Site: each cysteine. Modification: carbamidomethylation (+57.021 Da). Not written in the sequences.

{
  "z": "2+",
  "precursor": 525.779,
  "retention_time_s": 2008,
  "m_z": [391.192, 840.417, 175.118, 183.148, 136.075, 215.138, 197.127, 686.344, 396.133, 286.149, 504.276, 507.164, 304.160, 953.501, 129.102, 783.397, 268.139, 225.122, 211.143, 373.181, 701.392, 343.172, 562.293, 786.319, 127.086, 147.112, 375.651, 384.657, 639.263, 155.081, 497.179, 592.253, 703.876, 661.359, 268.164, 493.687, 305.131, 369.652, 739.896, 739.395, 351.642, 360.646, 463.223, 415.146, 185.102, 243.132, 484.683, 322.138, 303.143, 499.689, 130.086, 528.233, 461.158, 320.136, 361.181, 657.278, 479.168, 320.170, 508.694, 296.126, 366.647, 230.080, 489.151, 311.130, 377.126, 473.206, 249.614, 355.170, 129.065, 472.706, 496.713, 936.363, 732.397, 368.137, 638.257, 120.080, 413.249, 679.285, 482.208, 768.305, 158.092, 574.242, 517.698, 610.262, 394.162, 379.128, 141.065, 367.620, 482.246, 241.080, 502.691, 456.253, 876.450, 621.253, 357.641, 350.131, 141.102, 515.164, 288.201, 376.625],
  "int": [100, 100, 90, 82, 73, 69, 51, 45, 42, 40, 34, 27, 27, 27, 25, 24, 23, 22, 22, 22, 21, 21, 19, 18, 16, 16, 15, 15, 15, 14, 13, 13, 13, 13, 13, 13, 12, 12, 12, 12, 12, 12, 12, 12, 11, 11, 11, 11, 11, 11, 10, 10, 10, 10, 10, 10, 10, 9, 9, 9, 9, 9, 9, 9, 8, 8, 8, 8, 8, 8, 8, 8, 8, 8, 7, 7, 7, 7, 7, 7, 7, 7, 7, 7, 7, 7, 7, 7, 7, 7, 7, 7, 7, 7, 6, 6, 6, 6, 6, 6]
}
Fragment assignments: y1 +R 175.118, y2 +E 304.160, y6 686.344, y7 +P 783.397, y8 +G 840.417, y9 +L 953.501, b2 +PL 211.143, b3 +G 268.164, b9 876.450, y1-NH3 158.092, y2-H2O 286.149, a2 183.148
Top hit: PLGPPTSPER [firm, 99%]
Mods: none
Chemical formula: C46H75N13O15
Calculated mass: 1049.5506 Da
Cleavages seen: 6 of 9
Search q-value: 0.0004
Protein's organism: Mus musculus
Neutral mass: 1049.543 Da
Cleavage: one end was not made by the enzyme
Order taken from the database: P5-P8

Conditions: organism=Mus musculus. Sample conditions: strain: C57BL/6J; material: quadriceps muscle; extract: multiplexed kinase inhibitor bead enrichment. The enzyme used for digestion was trypsin. The instrument was Q Exactive HF, and the fragmentation method was HCD.